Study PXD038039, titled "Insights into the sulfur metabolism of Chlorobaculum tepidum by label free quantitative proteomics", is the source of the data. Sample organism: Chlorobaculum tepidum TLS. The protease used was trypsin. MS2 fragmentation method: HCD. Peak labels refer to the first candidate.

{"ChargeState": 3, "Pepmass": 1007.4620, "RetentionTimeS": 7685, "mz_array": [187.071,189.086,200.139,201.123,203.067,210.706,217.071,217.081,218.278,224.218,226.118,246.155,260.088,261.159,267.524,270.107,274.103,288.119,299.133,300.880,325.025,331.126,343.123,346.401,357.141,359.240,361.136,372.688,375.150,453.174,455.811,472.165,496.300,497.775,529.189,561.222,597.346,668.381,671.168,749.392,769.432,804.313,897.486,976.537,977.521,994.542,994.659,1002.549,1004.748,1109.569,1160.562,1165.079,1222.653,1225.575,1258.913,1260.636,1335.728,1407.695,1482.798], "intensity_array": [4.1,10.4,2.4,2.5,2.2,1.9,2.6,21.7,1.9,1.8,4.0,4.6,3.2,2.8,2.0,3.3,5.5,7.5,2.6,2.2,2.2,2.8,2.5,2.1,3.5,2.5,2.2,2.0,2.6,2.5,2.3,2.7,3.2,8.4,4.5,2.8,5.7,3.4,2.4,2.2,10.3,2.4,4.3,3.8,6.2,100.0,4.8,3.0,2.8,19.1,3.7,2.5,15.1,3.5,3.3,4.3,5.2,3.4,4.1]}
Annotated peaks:
  246.155 y2 +AR
  359.240 y3 +L
  496.300 y4 +H
  597.346 y5 +T
  668.381 y6 +A
  769.432 y7 +T
  897.486 y8 +Q
  994.542 y9 +P
  497.775 y9(2+)
  1109.569 y10 +D
  1222.653 y11 +L
  1335.728 y12 +L
  1482.798 y13 +F
  217.081 b2 +SE
  288.119 b3 +A
  375.150 b4 +S
  976.537 y9-18
  977.521 y9-17
  270.107 b3-18
  357.141 b4-18
  472.165 b5-18
  529.189 b6-18
  189.086 a2
  187.071 GE internal
  203.067 SD internal
  226.118 PQ internal
  260.088 SDG internal
  261.159 FL internal
  274.103 ASD internal
  331.126 ASDG internal
  361.136 SDAS internal
Proposed sequence: SEASDGAGETSDASSADFLLDPQTATHLAR (almost certain, 99%)
Modifications: none
Formula: C124H194N36O52
Calculated monoisotopic mass: 3019.3643 Da
Precursor mass error: -0.0 ppm
Bond coverage: 15 of 29
Observed mass: 3019.364 Da
Order not shown by the fragments: S1-E2, D5-D17, A29-R30